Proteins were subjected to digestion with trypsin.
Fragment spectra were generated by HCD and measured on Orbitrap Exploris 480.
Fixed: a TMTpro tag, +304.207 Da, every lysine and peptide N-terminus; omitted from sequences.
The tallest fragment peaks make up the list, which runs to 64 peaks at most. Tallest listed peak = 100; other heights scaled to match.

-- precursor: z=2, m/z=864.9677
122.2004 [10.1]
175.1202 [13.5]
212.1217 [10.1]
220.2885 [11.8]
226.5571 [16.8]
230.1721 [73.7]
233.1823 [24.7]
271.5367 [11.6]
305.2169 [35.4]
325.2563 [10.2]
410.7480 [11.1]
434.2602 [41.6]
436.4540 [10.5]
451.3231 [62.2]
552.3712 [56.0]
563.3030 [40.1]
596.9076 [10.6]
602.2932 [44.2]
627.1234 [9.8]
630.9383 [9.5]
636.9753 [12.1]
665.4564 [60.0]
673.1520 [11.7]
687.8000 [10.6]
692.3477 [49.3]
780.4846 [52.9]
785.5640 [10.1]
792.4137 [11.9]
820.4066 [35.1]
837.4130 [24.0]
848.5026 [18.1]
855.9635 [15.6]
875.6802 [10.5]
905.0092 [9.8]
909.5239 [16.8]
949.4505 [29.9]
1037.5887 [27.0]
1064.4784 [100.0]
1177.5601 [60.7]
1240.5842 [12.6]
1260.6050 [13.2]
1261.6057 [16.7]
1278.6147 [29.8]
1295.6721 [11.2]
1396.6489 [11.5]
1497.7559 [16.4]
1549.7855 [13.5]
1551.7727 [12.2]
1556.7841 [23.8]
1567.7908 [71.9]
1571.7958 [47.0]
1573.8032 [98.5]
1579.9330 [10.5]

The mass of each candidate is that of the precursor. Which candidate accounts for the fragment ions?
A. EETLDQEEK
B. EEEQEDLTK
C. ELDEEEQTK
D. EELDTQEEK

B = EEEQEDLTK.

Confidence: high
Peaks accounted for:
305.2169,whole tag
434.2602,b1
451.3231,y1
552.3712,y2
563.3030,b2
665.4564,y3
692.3477,b3
780.4846,y4
792.4137,a4
820.4066,b4
855.9635,prec-H2O 2+
909.5239,y5
949.4505,b5
1037.5887,y6
1064.4784,b6
1177.5601,b7
1260.6050,b8-H2O
1261.6057,b8-H2O isotope
1278.6147,b8
1295.6721,y8